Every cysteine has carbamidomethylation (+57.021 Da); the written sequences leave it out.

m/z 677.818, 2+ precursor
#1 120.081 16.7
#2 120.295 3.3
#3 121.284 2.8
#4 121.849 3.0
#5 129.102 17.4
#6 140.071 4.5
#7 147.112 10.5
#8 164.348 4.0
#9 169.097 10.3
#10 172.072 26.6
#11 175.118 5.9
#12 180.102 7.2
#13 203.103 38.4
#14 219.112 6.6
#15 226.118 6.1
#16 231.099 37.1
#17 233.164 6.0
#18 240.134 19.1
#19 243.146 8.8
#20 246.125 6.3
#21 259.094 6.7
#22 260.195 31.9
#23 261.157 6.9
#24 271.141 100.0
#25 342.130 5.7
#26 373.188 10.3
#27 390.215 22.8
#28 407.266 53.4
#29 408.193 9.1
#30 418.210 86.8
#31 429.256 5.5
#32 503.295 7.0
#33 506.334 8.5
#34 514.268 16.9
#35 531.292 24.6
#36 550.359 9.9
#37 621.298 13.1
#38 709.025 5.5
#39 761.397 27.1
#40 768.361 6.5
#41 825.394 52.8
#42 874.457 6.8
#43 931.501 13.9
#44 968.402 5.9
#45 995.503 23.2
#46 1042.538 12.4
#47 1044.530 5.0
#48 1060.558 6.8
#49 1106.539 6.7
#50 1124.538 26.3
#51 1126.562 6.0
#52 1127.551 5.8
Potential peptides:
* TEEGLGFNVM[Oxidation]GGK, secure, 99%
Calculated monoisotopic mass: 1353.6235 Da | Intensity explained: 47% | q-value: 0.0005 | Protein match: Protein lin-7 homolog (LOC118267013, A0A2H1WWF0) | Protein's organism: Spodoptera frugiperda | Order not fixed by the main ion series: T1-E2, G4-L5, N8-V9
Identified fragments: 147.112 [y1], 261.157 [y3], 408.193 [y4], 621.298 [y6], 768.361 [y7], 825.394 [y8], 995.503 [y10], 1124.538 [y11], 231.099 [b2], 129.102 [y1-H2O], 243.146 [y3-H2O], 761.397 [y8-CH4SO], 931.501 [y10-CH4SO], 1106.539 [y11-H2O], 342.130 [b3-H2O], 203.103 [a2], 418.210 [int(GFNV)], 120.081 [imm F]

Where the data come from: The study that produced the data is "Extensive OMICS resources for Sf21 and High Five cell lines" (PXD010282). Species listed for the study: Spodoptera frugiperda and Trichoplusia ni. Conditions of this sample: strain: High Five; material: cells; extract: tryptic peptides, high pH reversed-phase prefractionated; method: MaxQuant Andromeda peak list, HCD FTMS. Protease: trypsin. Multiply charged fragments may be listed at their singly charged m/z, since the data were charge-deconvoluted.